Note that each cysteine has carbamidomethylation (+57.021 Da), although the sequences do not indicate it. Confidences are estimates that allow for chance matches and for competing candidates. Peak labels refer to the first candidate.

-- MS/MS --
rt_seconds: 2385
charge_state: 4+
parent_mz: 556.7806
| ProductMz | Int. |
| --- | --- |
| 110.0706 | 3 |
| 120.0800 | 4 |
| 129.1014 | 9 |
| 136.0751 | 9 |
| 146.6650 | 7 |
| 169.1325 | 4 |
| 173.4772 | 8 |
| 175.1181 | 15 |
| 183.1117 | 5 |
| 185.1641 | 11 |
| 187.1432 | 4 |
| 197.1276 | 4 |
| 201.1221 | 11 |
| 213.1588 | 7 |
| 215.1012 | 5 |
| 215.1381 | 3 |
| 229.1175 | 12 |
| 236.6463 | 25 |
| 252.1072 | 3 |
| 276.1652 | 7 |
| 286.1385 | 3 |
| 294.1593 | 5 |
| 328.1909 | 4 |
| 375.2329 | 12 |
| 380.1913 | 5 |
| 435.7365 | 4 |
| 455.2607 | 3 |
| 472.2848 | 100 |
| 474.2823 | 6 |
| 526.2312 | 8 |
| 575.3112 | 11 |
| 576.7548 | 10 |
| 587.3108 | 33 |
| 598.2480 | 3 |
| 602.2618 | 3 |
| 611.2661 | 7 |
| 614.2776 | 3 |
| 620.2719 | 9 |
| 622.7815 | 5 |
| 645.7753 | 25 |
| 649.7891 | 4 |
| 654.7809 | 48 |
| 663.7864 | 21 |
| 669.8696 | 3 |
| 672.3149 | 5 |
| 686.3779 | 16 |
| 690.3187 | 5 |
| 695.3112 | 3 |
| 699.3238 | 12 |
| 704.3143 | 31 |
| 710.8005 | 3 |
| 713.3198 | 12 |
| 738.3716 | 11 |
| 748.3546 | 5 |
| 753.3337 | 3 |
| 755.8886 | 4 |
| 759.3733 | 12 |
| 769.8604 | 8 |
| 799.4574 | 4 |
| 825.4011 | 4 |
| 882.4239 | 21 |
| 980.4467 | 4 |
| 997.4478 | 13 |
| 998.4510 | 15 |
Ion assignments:
ion	m/z
y1	175.1181
y2	276.1652
y3	375.2329
y4	472.2848
y4++	236.6463
y5	587.3108
y5++	294.1593
y6	686.3779
y7	799.4574
b2	213.1588
b9++	526.2312
b10++	576.7548
b11++	620.2719
b12++	663.7864
b13++	713.3198
b14++	769.8604
y4-NH3	455.2607
b11-H2O++	611.2661
b12-H2O++	654.7809
b13-H2O++	704.3143
a2	185.1641
internal-PV-CO	169.1325
internal-VT-H2O	183.1117
internal-PV	197.1276
internal-VT	201.1221
internal-VD	215.1012
imm H	110.0706
Best hit: LVNSHSM[Oxidation]HETSSVLVDPVTR
Posterior probability: 0.99
Modified residues: oxidation on M7 | Elemental formula: C93H154N28O33S | Calculated monoisotopic mass: 2223.0954 Da | Backbone bonds with an ion: 12 of 19 | Precursor neutral mass: 2223.093 Da | Order taken from the database: L1-V2, N3-E9
Probably mixed in: LDGSYTEAVR (2+, m/z 555.77): b2 229.1175, b3 286.1385, y5 575.3112, y6 738.3716, y7 825.4011, y8 882.4239, y9 997.4478

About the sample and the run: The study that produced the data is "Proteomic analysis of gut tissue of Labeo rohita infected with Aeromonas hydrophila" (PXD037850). Species of origin: Labeo rohita. The sample: material: intestine tissue; treatment: vehicle (PBS injection); time: 48 hours post infection. The proteins were cleaved with trypsin. Acquisition details: instrument Orbitrap Fusion, fragmentation HCD.